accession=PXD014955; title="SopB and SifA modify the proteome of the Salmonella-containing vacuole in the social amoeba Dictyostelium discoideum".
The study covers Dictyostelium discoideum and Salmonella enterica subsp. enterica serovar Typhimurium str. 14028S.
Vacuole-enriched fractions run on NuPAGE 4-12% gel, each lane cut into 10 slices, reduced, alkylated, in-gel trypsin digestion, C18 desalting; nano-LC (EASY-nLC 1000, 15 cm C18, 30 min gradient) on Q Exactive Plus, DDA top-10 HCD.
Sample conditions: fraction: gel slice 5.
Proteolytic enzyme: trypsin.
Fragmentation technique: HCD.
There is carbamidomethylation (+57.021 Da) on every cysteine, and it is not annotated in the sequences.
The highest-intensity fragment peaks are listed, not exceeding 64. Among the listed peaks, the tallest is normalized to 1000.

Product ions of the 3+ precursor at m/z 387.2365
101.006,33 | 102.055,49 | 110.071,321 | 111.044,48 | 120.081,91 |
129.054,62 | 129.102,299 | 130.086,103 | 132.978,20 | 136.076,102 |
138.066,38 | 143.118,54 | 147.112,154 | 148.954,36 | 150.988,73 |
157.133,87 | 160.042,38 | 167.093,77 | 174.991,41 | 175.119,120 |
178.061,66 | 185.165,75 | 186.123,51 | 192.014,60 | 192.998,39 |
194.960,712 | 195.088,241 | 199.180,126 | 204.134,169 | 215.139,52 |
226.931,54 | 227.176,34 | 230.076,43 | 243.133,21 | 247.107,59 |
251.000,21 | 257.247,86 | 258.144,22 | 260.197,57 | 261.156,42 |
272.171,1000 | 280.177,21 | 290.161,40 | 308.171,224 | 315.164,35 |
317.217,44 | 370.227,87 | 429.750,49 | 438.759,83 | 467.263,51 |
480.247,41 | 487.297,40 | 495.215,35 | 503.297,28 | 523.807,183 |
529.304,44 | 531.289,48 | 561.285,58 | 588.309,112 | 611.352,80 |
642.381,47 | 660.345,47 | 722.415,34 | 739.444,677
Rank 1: ILGHPIERPK (prob. 0.99)
PTMs: none
Formula: C53H90N16O13
Intensity explained: 37%
Cleavages seen: 7 of 9
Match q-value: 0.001
Organism: Dictyostelium discoideum
What each peak is:
101.006,33 (unknown) | 102.055,49 (imm(E)) | 110.071,321 (imm(H)) | 111.044,48 (unknown) | 120.081,91 (unknown) |
129.054,62 (unknown) | 129.102,299 (y1-H2O) | 130.086,103 (y1-NH3) | 132.978,20 (unknown) | 136.076,102 (unknown) |
138.066,38 (unknown) | 143.118,54 (unknown) | 147.112,154 (y1) | 148.954,36 (unknown) | 150.988,73 (unknown) |
157.133,87 (unknown) | 160.042,38 (unknown) | 167.093,77 (unknown) | 174.991,41 (unknown) | 175.119,120 (unknown) |
178.061,66 (unknown) | 185.165,75 (unknown) | 186.123,51 (unknown) | 192.014,60 (unknown) | 192.998,39 (unknown) |
194.960,712 (unknown) | 195.088,241 (unknown) | 199.180,126 (a2) | 204.134,169 (unknown) | 215.139,52 (unknown) |
226.931,54 (unknown) | 227.176,34 (b2) | 230.076,43 (unknown) | 243.133,21 (unknown) | 247.107,59 (unknown) |
251.000,21 (unknown) | 257.247,86 (unknown) | 258.144,22 (unknown) | 260.197,57 (unknown) | 261.156,42 (unknown) |
272.171,1000 (unknown) | 280.177,21 (unknown) | 290.161,40 (unknown) | 308.171,224 (internal LGH) | 315.164,35 (unknown) |
317.217,44 (unknown) | 370.227,87 (y6++) | 429.750,49 (y7-H2O++) | 438.759,83 (y7++) | 467.263,51 (y8++) |
480.247,41 (unknown) | 487.297,40 (unknown) | 495.215,35 (unknown) | 503.297,28 (unknown) | 523.807,183 (y9++) |
529.304,44 (y4) | 531.289,48 (unknown) | 561.285,58 (unknown) | 588.309,112 (unknown) | 611.352,80 (unknown) |
642.381,47 (y5) | 660.345,47 (unknown) | 722.415,34 (y6-NH3) | 739.444,677 (y6)